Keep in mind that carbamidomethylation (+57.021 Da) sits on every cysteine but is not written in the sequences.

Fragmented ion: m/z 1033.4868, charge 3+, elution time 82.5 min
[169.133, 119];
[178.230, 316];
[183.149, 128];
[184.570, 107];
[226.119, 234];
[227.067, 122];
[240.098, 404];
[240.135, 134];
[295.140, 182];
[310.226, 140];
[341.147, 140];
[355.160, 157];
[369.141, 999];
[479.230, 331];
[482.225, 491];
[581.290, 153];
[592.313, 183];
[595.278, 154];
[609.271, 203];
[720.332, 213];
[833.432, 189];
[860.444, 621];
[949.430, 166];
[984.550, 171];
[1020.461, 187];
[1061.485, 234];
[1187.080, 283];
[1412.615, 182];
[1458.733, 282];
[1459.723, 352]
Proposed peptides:
1. (-17.03)-QQELVEPAQS(+79.97)PQELPVEICPSGSQGVTK (0.90)
Mods: cyclisation to pyroglutamate on the N-terminus and phosphorylation on S10
Formula: C129H209N34O50PS
Calculated mass: 3097.4315 Da
Error: +2.3 ppm
Share of listed intensity explained: 53%
Bonds covered: 7 of 27
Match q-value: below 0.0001
Measured neutral mass: 3097.439 Da
Labelled peaks: {"internal PQ": 226.119, "b2": 240.098, "a3": 341.147, "internal PQE": 355.160, "b3": 369.141, "b4": 482.225, "b5": 581.290, "y9": 860.444, "y10": 1020.461, "y14": 1458.733, "y14 M+1": 1459.723}

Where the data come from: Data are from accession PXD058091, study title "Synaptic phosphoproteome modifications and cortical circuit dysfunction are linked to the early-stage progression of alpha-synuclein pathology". The sample comes from Mus musculus. Sample conditions: strain: C57; material: sensorimotor cortex homogenate; treatment: alpha-synuclein preformed fibrils; time: 3 months post-injection; extract: phosphopeptide enrichment (PolyMAC). Digested with trypsin. Spectra were acquired by HCD fragmentation; the instrument was Orbitrap Fusion Lumos.